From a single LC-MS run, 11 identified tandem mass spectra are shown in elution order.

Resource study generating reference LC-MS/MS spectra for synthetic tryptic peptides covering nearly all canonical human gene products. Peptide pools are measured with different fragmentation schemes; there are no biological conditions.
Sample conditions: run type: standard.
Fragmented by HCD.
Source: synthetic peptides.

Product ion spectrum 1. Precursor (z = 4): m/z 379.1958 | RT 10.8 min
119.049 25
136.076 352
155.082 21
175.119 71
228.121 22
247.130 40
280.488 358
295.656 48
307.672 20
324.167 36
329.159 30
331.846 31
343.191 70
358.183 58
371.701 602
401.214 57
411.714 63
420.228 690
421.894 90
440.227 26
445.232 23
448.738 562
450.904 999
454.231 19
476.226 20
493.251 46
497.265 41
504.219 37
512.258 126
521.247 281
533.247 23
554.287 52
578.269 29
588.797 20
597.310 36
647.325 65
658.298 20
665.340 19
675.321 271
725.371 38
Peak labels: 175.119 is y1, 401.214 is y3, 307.672 is y5²⁺, 343.191 is y6²⁺, 371.701 is y7²⁺, 420.228 is y8²⁺, 280.488 is y8³⁺, 448.738 is y9²⁺, 497.265 is y10²⁺, 331.846 is y10³⁺, 554.287 is y12²⁺, 421.894 is y13³⁺, 450.904 is y14³⁺, 521.247 is b5, 675.321 is b7, 597.310 is y5-NH3, 725.371 is y7-NH3, 411.714 is y8-NH3²⁺, 440.227 is y9-NH3²⁺, 504.219 is b5-NH3, 658.298 is b7-NH3, 329.159 is b7-H2O²⁺, 493.251 is a5, 647.325 is a7, 155.082 is int(GP), 358.183 is int(SRGG), 136.076 is Imm-Y
Peptide candidates:
  YSRGGPGPGAGRPER [99%]
Mods: none; Calculated mass: 1512.7546 Da

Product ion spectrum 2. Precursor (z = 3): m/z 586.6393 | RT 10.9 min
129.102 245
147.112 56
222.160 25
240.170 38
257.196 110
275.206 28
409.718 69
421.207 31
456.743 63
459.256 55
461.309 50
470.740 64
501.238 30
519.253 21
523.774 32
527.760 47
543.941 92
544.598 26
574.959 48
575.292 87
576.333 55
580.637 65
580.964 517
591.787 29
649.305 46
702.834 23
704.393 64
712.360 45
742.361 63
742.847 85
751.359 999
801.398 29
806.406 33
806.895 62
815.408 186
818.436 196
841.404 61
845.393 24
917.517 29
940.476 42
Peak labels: 147.112 is y1, 275.206 is y2, 461.309 is y4, 576.333 is y5, 704.393 is y6, 818.436 is y7, 409.718 is y7²⁺, 917.517 is y8, 459.256 is y8²⁺, 523.774 is y9²⁺, 702.834 is y12²⁺, 751.359 is y13²⁺, 815.408 is y14²⁺, 543.941 is y14³⁺, 257.196 is b2, 129.102 is b2²⁺, 712.360 is b6, 841.404 is b7, 421.207 is b7²⁺, 940.476 is b8, 470.740 is b8²⁺, 527.760 is b9²⁺, 591.787 is b10²⁺, 649.305 is b11²⁺, 742.361 is b13²⁺, 806.406 is b14²⁺, 801.398 is y7-NH3, 742.847 is y13-NH3²⁺, 806.895 is y14-NH3²⁺, 240.170 is b2-NH3, 519.253 is b9-NH3²⁺, 580.637 is precursor-H2O³⁺, 580.964 is precursor-NH3³⁺
Peptide candidates:
  KKPNEDEVNQDSVKK [99%]
Mods: none; Calculated mass: 1756.8955 Da

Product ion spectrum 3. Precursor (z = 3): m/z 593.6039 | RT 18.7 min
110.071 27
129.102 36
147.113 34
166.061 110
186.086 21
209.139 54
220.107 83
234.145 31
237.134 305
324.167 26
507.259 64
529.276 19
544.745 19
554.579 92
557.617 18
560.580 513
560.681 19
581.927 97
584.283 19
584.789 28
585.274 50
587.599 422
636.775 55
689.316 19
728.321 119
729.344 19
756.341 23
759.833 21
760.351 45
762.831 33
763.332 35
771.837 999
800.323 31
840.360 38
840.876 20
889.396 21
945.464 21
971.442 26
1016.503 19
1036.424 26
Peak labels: 147.113 is y1, 234.145 is y2, 507.259 is y4, 728.321 is y12²⁺, 771.837 is y13²⁺, 840.360 is y14²⁺, 560.580 is y14³⁺, 237.134 is b2, 324.167 is b3, 636.775 is b11²⁺, 129.102 is y1-H2O, 762.831 is y13-H2O²⁺, 209.139 is a2, 587.599 is precursor-H2O³⁺, 110.071 is Imm-H, 763.332 is y13-H2O²⁺ 13C
Peptide candidates:
  VHSGERPYAC(cam)DLC(cam)SK [90%]
Mods: carbamidomethylation on C10 and carbamidomethylation on C13; Calculated mass: 1777.7876 Da

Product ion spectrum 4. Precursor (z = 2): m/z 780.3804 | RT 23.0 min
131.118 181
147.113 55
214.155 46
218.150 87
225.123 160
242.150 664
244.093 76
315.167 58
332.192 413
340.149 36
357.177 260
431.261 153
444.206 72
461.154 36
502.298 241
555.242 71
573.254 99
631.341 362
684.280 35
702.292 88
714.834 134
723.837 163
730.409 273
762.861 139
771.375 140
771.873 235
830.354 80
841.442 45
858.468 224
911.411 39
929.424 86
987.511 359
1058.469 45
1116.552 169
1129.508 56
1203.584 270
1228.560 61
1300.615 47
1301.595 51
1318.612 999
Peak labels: 147.113 is y1, 218.150 is y2, 332.192 is y3, 431.261 is y4, 502.298 is y5, 631.341 is y6, 730.409 is y7, 858.468 is y8, 987.511 is y9, 1116.552 is y10, 1203.584 is y11, 1318.612 is y12, 723.837 is y13²⁺, 242.150 is b2, 357.177 is b3, 444.206 is b4, 573.254 is b5, 702.292 is b6, 830.354 is b7, 929.424 is b8, 1058.469 is b9, 1129.508 is b10, 1228.560 is b11, 315.167 is y3-NH3, 841.442 is y8-NH3, 1301.595 is y12-NH3, 714.834 is y13-H2O²⁺, 225.123 is b2-NH3, 340.149 is b3-NH3, 555.242 is b5-H2O, 684.280 is b6-H2O, 911.411 is b8-H2O, 214.155 is a2, 771.375 is precursor-H2O²⁺, 771.873 is precursor-NH3²⁺, 244.093 is int(QD), 461.154 is int(DSEE)
Peptide candidates:
  LQDSEEQVEAVNAK [99%]
Mods: none; Calculated mass: 1558.7475 Da

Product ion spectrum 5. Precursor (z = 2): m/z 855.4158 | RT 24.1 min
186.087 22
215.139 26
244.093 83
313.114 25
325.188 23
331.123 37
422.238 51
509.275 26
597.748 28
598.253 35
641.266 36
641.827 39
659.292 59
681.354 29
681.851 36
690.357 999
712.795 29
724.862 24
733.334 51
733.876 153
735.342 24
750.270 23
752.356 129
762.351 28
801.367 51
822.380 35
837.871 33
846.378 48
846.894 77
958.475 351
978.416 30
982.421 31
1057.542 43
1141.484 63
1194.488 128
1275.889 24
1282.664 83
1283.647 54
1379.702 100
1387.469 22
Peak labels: 762.351 is y6, 958.475 is y8, 1057.542 is y9, 1282.664 is y11, 641.827 is y11²⁺, 1379.702 is y12, 690.357 is y12²⁺, 733.876 is y13²⁺, 244.093 is b2, 331.123 is b3, 752.356 is b7, 681.354 is y12-H2O²⁺, 681.851 is y12-NH3²⁺, 724.862 is y13-H2O²⁺, 313.114 is b3-H2O, 846.894 is precursor-NH3²⁺, 325.188 is int(PQV), 422.238 is int(PPQV)
Peptide candidates:
  NESPPQVPVYNNSHK [90%]
Mods: none; Calculated mass: 1708.8169 Da

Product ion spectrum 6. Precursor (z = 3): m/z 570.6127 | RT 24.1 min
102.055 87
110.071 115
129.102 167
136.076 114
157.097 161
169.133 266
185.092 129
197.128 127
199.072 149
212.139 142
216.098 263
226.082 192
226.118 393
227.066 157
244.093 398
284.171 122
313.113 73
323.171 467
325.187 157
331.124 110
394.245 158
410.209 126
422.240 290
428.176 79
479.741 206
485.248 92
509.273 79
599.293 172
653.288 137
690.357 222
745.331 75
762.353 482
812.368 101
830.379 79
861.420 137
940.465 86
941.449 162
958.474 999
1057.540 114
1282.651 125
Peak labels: 284.171 is y2, 485.248 is y4, 599.293 is y5, 762.353 is y6, 861.420 is y7, 958.474 is y8, 479.741 is y8²⁺, 1057.540 is y9, 1282.651 is y11, 690.357 is y12²⁺, 244.093 is b2, 331.124 is b3, 428.176 is b4, 653.288 is b6, 129.102 is y1-H2O, 745.331 is y6-NH3, 940.465 is y8-H2O, 941.449 is y8-NH3, 226.082 is b2-H2O, 227.066 is b2-NH3, 313.113 is b3-H2O, 216.098 is a2, 157.097 is int(SP-CO), 169.133 is int(VP-CO), 185.092 is int(SP), 197.128 is int(VP), 226.118 is int(PQ), 323.171 is int(PPQ), 325.187 is int(PQV), 422.240 is int(PPQV), 102.055 is Imm-E, 110.071 is Imm-H, 136.076 is Imm-Y
Peptide candidates:
  NESPPQVPVYNNSHK [99%]
Mods: none; Calculated mass: 1708.8169 Da

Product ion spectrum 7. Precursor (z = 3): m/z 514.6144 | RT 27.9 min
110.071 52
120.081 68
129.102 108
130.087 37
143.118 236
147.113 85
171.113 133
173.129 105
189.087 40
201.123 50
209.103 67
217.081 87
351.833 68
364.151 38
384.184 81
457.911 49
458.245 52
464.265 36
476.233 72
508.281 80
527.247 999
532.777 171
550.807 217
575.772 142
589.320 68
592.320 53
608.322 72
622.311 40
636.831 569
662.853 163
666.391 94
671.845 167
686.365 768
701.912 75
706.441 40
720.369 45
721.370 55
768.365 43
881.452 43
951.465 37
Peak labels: 147.113 is y1, 550.807 is y10²⁺, 608.322 is y11²⁺, 636.831 is y12²⁺, 686.365 is y13²⁺, 457.911 is y13³⁺, 171.113 is b2, 129.102 is y1-H2O, 130.087 is y1-NH3, 143.118 is a2, 458.245 is y13³⁺ 13C
Peptide candidates:
  GIVGDLRPTATAQDK [90%]
Mods: none; Calculated mass: 1540.8209 Da

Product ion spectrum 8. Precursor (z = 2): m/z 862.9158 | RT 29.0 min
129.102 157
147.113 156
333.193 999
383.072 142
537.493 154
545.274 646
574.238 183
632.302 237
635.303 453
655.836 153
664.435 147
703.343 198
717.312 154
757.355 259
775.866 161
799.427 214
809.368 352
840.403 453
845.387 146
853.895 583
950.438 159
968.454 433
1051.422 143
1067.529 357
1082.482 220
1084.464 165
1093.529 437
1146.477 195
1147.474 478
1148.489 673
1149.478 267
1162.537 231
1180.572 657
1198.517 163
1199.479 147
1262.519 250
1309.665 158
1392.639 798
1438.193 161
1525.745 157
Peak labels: 147.113 is y1, 333.193 is y2, 545.274 is y4, 632.302 is y5, 703.343 is y6, 840.403 is y7, 968.454 is y8, 1067.529 is y9, 1309.665 is y11, 1093.529 is b10, 1180.572 is b11, 1392.639 is b13, 129.102 is y1-H2O, 950.438 is y8-H2O, 1162.537 is b11-H2O
Peptide candidates:
  GTQEELVQHASPDWK [99%]
Mods: none; Calculated mass: 1723.8166 Da

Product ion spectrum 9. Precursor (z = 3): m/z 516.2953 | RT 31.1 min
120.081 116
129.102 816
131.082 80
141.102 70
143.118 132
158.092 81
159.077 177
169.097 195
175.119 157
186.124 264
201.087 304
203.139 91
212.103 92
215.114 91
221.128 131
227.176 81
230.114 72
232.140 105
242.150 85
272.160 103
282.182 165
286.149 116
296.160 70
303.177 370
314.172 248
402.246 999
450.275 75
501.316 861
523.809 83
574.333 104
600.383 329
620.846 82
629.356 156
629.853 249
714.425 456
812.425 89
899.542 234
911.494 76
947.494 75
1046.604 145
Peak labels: 175.119 is y1, 232.140 is y2, 303.177 is y3, 402.246 is y4, 501.316 is y5, 600.383 is y6, 714.425 is y7, 899.542 is y9, 450.275 is y9²⁺, 1046.604 is y10, 523.809 is y10²⁺, 574.333 is y11²⁺, 159.077 is b2, 272.160 is b3, 947.494 is b9, 158.092 is y1-NH3, 215.114 is y2-NH3, 286.149 is y3-NH3, 629.356 is y12-H2O²⁺, 629.853 is y12-NH3²⁺, 131.082 is a2, 186.124 is int(GK), 212.103 is int(QT-H2O), 230.114 is int(QT), 242.150 is int(IQ), 120.081 is Imm-F
Peptide candidates:
  TGIQTFGKNVVVAGR [99%]
Mods: none; Calculated mass: 1545.8627 Da

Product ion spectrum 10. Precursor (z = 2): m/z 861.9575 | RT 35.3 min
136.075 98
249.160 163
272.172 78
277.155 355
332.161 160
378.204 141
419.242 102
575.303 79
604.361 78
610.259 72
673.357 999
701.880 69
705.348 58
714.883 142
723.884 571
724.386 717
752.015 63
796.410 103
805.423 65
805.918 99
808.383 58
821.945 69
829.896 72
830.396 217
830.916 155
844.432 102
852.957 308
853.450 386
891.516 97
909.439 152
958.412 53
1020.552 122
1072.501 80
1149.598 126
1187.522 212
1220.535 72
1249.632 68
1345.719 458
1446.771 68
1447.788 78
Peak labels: 272.172 is y2, 419.242 is y3, 604.361 is y5, 891.516 is y8, 1020.552 is y9, 1149.598 is y10, 575.303 is y10²⁺, 1345.719 is y12, 673.357 is y12²⁺, 1446.771 is y13, 723.884 is y13²⁺, 805.423 is y14²⁺, 277.155 is b2, 378.204 is b3, 714.883 is y13-H2O²⁺, 796.410 is y14-H2O²⁺, 249.160 is a2, 852.957 is precursor-H2O²⁺, 853.450 is precursor-NH3²⁺, 136.075 is Imm-Y, 724.386 is y13²⁺ 13C, 805.918 is y14²⁺ 13C
Peptide candidates:
  IYTPVEESSIGKFPR [99%]
Mods: none; Calculated mass: 1721.8988 Da

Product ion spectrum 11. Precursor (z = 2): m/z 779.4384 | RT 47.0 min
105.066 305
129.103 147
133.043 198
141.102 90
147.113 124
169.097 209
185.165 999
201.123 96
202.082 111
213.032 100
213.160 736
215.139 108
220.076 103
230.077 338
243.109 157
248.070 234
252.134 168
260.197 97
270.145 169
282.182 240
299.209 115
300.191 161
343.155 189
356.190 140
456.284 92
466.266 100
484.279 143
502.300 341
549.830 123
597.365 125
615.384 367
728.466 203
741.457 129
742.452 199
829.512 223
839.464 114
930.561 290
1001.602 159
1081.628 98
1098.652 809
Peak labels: 147.113 is y1, 260.197 is y2, 502.300 is y4, 615.384 is y5, 728.466 is y6, 829.512 is y7, 930.561 is y8, 1001.602 is y9, 1098.652 is y10, 549.830 is y10²⁺, 213.160 is b2, 300.191 is b3, 129.103 is y1-H2O, 1081.628 is y10-NH3, 282.182 is b3-H2O, 185.165 is a2, 141.102 is int(PA-CO), 169.097 is int(PA), 201.123 is int(LS), 215.139 is int(TL), 220.076 is int(SC(cam)-CO), 243.109 is int(NQ), 248.070 is int(SC(cam)), 252.134 is int(PAT-H2O), 270.145 is int(PAT), 484.279 is int(PATTL), 133.043 is Imm-C(cam)
Peptide candidates:
  VLSC(cam)PATTLLNQLK [99%]
Mods: carbamidomethylation on C4; Calculated mass: 1556.8596 Da